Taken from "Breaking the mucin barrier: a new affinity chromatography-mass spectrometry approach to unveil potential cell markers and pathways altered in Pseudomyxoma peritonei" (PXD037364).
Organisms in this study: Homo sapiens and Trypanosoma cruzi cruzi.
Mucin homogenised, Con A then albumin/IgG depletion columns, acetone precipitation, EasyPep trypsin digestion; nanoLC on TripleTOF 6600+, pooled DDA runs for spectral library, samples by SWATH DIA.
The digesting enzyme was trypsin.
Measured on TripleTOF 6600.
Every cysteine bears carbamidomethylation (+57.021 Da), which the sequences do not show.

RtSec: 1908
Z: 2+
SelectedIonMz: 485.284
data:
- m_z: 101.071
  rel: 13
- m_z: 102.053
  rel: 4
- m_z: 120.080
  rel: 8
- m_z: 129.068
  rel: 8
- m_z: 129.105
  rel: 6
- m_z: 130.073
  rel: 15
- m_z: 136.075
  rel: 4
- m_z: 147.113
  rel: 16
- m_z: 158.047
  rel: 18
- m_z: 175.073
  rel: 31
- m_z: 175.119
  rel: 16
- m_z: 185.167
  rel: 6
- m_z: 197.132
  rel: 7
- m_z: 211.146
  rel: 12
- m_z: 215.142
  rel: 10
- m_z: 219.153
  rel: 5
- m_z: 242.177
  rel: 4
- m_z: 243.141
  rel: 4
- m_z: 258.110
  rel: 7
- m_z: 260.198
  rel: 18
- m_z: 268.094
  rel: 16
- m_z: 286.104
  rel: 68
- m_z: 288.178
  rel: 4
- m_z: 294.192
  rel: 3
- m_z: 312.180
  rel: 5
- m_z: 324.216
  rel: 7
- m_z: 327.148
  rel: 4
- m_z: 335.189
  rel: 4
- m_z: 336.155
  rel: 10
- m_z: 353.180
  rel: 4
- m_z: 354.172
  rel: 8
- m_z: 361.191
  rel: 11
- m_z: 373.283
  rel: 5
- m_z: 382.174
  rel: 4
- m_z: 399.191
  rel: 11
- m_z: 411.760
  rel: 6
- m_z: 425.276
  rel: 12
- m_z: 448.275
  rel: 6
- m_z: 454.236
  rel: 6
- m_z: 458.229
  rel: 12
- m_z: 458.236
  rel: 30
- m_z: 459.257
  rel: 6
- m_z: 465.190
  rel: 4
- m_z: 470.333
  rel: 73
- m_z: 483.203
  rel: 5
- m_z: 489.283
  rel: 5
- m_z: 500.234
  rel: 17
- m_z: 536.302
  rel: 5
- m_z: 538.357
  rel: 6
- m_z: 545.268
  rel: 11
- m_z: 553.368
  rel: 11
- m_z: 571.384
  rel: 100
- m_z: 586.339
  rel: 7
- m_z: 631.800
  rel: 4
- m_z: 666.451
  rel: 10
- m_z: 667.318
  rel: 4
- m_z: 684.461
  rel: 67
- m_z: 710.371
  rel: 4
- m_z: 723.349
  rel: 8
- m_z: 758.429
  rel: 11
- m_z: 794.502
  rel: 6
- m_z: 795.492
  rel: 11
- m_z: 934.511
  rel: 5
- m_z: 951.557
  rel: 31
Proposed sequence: VPSDTLPLK (65%) / VPSDTPLLK (25%)
Observed mass: 968.553 Da
Fragment annotation for the first candidate: 147.113 (y1); 197.132 (b2); 260.198 (y2); 335.189 (y6-NH3++); 399.191 (b4); 425.276 (internal TLPL); 470.333 (y4); 500.234 (b5); 553.368 (y5-H2O); 571.384 (y5); 710.371 (b7)